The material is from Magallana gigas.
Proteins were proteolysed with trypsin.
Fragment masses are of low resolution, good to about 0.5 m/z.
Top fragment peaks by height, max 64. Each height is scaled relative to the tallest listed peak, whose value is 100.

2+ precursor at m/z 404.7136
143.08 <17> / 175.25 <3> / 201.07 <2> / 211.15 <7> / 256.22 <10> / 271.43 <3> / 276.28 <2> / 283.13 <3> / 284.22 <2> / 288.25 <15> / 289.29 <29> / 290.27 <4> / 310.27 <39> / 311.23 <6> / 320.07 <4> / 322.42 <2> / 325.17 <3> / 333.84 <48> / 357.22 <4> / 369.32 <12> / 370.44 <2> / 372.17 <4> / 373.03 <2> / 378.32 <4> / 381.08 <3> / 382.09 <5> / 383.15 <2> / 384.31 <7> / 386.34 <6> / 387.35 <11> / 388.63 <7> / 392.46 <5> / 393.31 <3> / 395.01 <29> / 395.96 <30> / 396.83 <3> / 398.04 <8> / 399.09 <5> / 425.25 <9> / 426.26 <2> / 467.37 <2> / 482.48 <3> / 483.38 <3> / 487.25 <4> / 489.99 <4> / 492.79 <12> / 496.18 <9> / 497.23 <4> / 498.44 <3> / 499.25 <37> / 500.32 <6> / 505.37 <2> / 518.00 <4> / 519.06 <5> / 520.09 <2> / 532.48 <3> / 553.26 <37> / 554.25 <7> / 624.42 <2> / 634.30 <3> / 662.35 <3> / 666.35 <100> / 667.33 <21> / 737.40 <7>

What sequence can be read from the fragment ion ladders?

Precursor: m/z 404.7136; charge: 2+; neutral mass: 807.413 Da.

We read the y series from the C-terminus, starting from water plus a proton (19.018):
y2 310.27: +291.25 = possibly C(+57.02) + M, or K/Q + Y
y3 425.25: +114.98 = D
y4 553.26: +128.01 = K/Q
y5 666.35: +113.09 = L/I
y6 737.40: +71.05 = A
What is left from the last y ion to MH+: 71.02 = A

b series, N-terminal residue first, counted from a proton (1.007):
b2 143.08: +142.07 = a gap consistent with A + A
b3 256.22: +113.14 = L/I
b4 384.31: +128.09 = K/Q
b5 499.25: +114.94 = D
b6 662.35: +163.10 = Y
Spacing between the final b ion and MH+ minus water: 128.06 = K/Q

The assignment is AALQDYK, and calculation gives its mass as 807.413 Da. These steps cannot tell L from I or K from Q.

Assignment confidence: 0.99
Assignments: b2 at 143.08, b3 at 256.22, y2 at 310.27, y5 2+ at 333.84, y6 2+ at 369.32, b4 at 384.31, parent-H2O 2+ at 395.96, y3 at 425.25, y3 isotope at 426.26, b5 at 499.25, b5 isotope at 500.32, y4 at 553.26, y4 isotope at 554.25, b6 at 662.35, y5 at 666.35, y5 isotope at 667.33, y6 at 737.40